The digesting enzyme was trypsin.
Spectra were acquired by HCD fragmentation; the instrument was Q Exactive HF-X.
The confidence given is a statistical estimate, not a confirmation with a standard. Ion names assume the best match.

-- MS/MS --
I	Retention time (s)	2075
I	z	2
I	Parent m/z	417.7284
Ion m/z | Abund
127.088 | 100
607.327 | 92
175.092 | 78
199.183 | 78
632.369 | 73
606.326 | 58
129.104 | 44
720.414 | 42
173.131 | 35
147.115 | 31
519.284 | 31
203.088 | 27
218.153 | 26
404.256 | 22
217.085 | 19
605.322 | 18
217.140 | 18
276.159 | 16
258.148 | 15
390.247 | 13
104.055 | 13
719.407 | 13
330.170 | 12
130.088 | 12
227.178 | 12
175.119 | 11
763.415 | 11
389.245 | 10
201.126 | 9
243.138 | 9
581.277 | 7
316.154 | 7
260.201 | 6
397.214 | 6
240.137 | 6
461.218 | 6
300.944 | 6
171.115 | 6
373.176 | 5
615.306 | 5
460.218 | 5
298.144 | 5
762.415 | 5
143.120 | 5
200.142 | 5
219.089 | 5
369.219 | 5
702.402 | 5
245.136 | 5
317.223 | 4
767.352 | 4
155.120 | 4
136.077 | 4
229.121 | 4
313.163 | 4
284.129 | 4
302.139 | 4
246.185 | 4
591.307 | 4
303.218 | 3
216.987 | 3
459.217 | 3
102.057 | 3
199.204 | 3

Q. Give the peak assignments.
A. 104.055 imm(M), 129.104 y1-18, 130.088 y1-17, 147.115 y1, 175.092 a2, 200.142 y2-18, 201.126 y2-17, 203.088 b2, 218.153 y2, 240.137 int(SVA-18), 258.148 int(SVA), 284.129 int(DSV-18), 298.144 int(LDS-18), 302.139 int(DSV), 316.154 int(LDS), 317.223 y3, 373.176 int(DSVA), 404.256 y4, 519.284 y5, 632.369 y6, 763.415 y7

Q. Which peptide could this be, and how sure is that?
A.
1) AMLDSVAK (99%)

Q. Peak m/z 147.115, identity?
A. The peak at m/z 147.115 comes from y1, that is, the last residue (K), charge 1+.

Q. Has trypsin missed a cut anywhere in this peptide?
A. No missed sites.

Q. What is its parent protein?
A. dTDP-4-dehydrorhamnose reductase (rfbD, A0A2R7ZYF1, Carnobacterium divergens), residues 273 to 280.

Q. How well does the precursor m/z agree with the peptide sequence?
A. Error +12.6 ppm vs. calculated m/z 417.7231.